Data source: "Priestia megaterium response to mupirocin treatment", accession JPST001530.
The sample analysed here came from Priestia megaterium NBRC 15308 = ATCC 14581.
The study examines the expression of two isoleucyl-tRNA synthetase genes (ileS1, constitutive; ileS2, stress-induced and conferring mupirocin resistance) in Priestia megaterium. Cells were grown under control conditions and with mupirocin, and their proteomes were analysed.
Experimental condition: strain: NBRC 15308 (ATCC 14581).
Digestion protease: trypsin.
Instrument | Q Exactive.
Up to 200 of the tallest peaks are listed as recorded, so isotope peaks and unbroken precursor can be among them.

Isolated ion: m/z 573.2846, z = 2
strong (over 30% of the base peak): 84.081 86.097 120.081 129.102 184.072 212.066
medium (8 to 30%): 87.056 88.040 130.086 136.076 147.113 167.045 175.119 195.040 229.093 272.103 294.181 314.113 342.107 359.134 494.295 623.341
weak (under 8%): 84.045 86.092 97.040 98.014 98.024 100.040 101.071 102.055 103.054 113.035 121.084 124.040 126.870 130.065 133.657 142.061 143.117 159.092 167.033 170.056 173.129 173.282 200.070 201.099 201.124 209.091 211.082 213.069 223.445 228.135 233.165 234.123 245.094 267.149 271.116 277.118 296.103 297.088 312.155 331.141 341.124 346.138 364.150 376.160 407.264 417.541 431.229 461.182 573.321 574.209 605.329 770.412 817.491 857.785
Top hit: NNFFESIFK
ID confidence: 99%
Other contenders: nothing close
Mods: none
Calculated monoisotopic mass: 1144.5553 Da
Backbone bonds with an ion: 7 of 8
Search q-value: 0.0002
Protein match: Cytoplasmic protein (BG04_5201, A0A0B6AGF4)
Peak identities:
* 84.05 = Imm-E-H2O
* 84.08 = Imm-K-NH3
* 86.10 = Imm-L/I
* 87.06 = a1
* 102.06 = Imm-E
* 120.08 = Imm-F
* 121.08 = Imm-F iso1
* 129.10 = y1-H2O
* 130.09 = y1-NH3
* 147.11 = y1
* 173.13 = SI-CO internal
* 201.10 = a2
* 201.12 = SI internal
* 211.08 = b2-H2O
* 212.07 = b2-NH3
* 213.07 = b2-NH3 iso1
* 229.09 = b2
* 277.12 = FE internal
* 294.18 = y2
* 346.14 = FES-H2O internal
* 359.13 = b3-NH3
* 364.15 = FES internal
* 376.16 = b3
* 407.26 = y3
* 494.30 = y4
* 605.33 = y5-H2O
* 623.34 = y5
* 770.41 = y6